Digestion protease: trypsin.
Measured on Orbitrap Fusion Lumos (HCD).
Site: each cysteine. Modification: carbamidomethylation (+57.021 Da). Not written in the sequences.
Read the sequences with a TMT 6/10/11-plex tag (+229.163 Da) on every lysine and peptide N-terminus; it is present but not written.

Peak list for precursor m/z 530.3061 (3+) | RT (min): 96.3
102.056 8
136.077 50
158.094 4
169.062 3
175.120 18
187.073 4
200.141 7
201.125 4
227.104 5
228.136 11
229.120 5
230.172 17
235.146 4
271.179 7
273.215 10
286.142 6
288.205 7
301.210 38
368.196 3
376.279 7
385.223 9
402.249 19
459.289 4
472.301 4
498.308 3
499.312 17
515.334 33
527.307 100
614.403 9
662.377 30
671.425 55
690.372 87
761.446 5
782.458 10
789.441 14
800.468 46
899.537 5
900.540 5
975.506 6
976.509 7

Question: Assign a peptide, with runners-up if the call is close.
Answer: APEYVEGVINLR - 99%

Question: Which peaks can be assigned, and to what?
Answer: 102.056: immonium E, 136.077: immonium Y, 158.094: y1-NH3, 169.062: EG-H2O internal, 175.120: y1, 187.073: EG internal, 200.141: IN-CO internal, 201.125: VE-CO internal, 227.104: PE internal, 228.136: IN internal, 229.120: VE internal, 230.172: whole tag, 271.179: y2-NH3, 273.215: a1, 286.142: VEG internal, 288.205: y2, 301.210: b1, 385.223: y3-NH3, 402.249: y3, 498.308: y4-NH3, 499.312: a3, 515.334: y4, 527.307: b3, 614.403: y5, 662.377: a4, 671.425: y6, 690.372: b4, 761.446: a5, 782.458: y7-H2O, 789.441: b5, 800.468: y7, 899.537: y8, 900.540: y8 isotope, 975.506: b7, 976.509: b7 isotope

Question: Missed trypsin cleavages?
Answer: No.

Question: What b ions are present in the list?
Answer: b1, b3, b4, b5 and b7.

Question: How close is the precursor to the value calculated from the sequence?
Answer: m/z (calc) = 530.3014; error = +8.9 ppm.